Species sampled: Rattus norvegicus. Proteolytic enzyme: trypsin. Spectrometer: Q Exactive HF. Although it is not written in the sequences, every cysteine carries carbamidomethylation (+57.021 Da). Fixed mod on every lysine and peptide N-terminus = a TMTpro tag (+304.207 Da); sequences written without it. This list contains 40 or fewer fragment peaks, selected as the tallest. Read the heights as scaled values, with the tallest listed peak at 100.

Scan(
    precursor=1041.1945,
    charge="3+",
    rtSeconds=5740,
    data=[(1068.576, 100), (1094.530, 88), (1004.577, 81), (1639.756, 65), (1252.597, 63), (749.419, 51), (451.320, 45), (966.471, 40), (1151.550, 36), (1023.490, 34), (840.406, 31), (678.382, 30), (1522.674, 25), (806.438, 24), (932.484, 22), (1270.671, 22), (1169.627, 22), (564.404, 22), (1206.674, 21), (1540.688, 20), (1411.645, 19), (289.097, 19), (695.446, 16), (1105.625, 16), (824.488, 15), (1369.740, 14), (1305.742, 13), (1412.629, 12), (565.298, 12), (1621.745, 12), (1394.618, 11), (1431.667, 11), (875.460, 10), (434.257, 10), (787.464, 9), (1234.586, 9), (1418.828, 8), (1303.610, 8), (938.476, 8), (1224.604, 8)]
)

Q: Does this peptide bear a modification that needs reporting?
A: Reportable modification: yes; oxidation on M19.

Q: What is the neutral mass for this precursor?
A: Take the m/z, subtract 1.00728, multiply what remains by 3, and you get 3120.562 Da.

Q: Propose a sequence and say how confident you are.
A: EMLAGCGAGTCQVIVTTPM[Oxidation]EMLK (99%)

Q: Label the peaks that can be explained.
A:
451.32	y1
564.40	y2
695.45	y3
824.49	y4
1068.58	y6
1169.63	y7
1270.67	y8
1369.74	y9
434.26	b1
565.30	b2
678.38	b3
749.42	b4
806.44	b5
966.47	b6
1023.49	b7
1094.53	b8
1151.55	b9
1252.60	b10
1412.63	b11
1540.69	b12
1639.76	b13
1004.58	y6-CH4SO
1105.63	y7-CH4SO
1206.67	y8-CH4SO
1305.74	y9-CH4SO
1418.83	y10-CH4SO
1234.59	b10-H2O
1394.62	b11-H2O
1522.67	b12-H2O
1621.75	b13-H2O
938.48	a6
1224.60	a10
289.10	int. CQ

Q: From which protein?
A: Mitochondrial glutamate carrier 1 (Slc25a22, A0A0G2K5L2), residues 106 to 128.

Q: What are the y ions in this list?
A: y1, y2, y3, y4, y6, y7, y8 and y9.